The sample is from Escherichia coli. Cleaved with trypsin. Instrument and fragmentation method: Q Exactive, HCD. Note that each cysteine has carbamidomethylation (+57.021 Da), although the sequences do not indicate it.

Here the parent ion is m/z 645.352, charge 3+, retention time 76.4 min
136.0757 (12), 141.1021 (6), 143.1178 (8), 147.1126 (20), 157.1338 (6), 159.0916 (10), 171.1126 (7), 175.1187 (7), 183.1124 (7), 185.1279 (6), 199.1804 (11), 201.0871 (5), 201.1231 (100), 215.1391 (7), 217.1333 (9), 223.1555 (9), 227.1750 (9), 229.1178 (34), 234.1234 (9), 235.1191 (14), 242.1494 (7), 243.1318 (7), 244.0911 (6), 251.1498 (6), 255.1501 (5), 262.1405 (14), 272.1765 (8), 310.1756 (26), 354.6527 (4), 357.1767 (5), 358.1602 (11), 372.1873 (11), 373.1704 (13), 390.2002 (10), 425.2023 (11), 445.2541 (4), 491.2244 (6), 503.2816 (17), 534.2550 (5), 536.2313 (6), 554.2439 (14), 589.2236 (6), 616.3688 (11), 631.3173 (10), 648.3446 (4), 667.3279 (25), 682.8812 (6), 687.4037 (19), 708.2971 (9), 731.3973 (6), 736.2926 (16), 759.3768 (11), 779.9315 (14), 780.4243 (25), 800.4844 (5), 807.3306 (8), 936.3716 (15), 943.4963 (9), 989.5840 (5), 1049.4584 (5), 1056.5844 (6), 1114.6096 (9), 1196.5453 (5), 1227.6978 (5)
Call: DLFPPHIADQLALLQDK
Assignment confidence: high
Modifications: none; Matched intensity: 53%; Bonds covered: 13 of 16; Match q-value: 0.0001; Protein: Probable protein kinase UbiB (ubiB, P0A6A1); Residues: 80-96; Measured neutral mass: 1933.034 Da; Residues whose order the peaks leave open: D1-L2, A8-Q10
Marked peaks:
147.11: y1
157.13: int IA-CO
185.13: int IA
199.18: int LL-CO
201.12: a2
223.16: int HI-CO
227.18: int LL
229.12: b2
235.12: int PH
242.15: int QL
244.09: int DQ
251.15: int HI
262.14: y2
357.18: int DQL
372.19: y3-H2O
373.17: y3-NH3
390.20: y3
445.25: int PPHI
503.28: y4
616.37: y5
631.32: int PPHIAD
682.88: y12^2
687.40: y6
731.40: y13^2
779.93: y14^2
800.48: y7
1114.61: y10
1227.70: y11